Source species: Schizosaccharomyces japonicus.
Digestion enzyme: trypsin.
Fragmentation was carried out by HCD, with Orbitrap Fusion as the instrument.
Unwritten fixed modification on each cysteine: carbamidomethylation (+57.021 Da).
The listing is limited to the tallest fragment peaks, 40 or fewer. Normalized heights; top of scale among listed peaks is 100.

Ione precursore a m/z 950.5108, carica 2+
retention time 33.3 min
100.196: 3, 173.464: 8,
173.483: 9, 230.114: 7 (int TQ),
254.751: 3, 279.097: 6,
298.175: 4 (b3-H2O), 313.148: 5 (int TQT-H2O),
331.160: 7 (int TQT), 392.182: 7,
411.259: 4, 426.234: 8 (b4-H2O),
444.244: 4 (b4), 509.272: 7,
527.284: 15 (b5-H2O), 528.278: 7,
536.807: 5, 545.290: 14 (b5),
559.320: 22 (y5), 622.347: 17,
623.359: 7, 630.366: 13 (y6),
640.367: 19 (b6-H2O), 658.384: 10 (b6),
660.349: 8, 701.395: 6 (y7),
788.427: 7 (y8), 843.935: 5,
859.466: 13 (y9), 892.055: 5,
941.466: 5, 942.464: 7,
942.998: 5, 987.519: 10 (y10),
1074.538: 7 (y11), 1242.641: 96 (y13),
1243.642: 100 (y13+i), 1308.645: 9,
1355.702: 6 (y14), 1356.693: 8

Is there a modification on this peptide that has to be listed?
No, there is none to report.

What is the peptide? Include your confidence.
TITQTLPASQASAAPSISR - 99%